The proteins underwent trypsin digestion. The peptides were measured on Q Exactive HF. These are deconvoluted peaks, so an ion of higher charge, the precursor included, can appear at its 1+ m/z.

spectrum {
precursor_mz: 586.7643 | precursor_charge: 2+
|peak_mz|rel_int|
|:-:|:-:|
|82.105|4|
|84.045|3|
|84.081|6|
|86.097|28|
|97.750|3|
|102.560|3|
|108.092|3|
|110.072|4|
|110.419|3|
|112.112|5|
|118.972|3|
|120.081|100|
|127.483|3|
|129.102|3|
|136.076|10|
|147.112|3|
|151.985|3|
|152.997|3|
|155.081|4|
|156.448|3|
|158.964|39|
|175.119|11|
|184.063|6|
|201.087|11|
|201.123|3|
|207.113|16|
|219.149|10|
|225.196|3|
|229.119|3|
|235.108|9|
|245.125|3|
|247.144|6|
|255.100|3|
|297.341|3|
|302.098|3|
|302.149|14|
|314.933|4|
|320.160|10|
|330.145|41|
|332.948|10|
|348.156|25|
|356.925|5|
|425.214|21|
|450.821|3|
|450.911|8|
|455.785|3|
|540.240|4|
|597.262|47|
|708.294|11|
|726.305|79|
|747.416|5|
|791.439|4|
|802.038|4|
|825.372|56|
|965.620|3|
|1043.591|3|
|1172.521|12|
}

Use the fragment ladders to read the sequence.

A precursor at m/z 586.7643 with charge 2+ means a neutral mass of 1171.514 Da.

y series | from C-terminus | start H2O + H+ (19.018):
y1 175.119: +156.101 = R
y3 425.214: +250.095 = possibly C + F, or S + Y
y4 540.240: +115.026 = D
y5 597.262: +57.022 = G
y6 726.305: +129.043 = E
y7 825.372: +99.067 = V
MH+ minus the last y ion: 347.15 = residues not identified by this step

Start at 1.007 (a proton) and follow the b series from the N-terminus:
b2 201.087: +200.080 = possibly A + E, or C + P
b3 348.156: +147.069 = F

Partial sequence: <200.080>FVEGD<250.095>R.

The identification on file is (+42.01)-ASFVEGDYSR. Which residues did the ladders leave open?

- (+42.01)-AS: calculated 200.080, observed 200.080
- YS: calculated 250.095, observed 250.095
The whole peptide comes to 1171.515 Da, against 1171.514 measured.

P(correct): 0.99
Interpreted peaks:
ion	m/z
y1	175.119
y3	425.214
y4	540.240
y5	597.262
y6	726.305
y7	825.372
b2	201.087
b3	348.156
y2-NH3	245.125
y6-H2O	708.294
b3-H2O	330.145
a3	320.160
prec	1172.521
VE-CO internal	201.123
SF-CO internal	207.113
FV-CO internal	219.149
VE internal	229.119
SF internal	235.108
FV internal	247.144
EGD internal	302.098
Imm-E-H2O	84.045
Imm-F	120.081
Imm-Y	136.076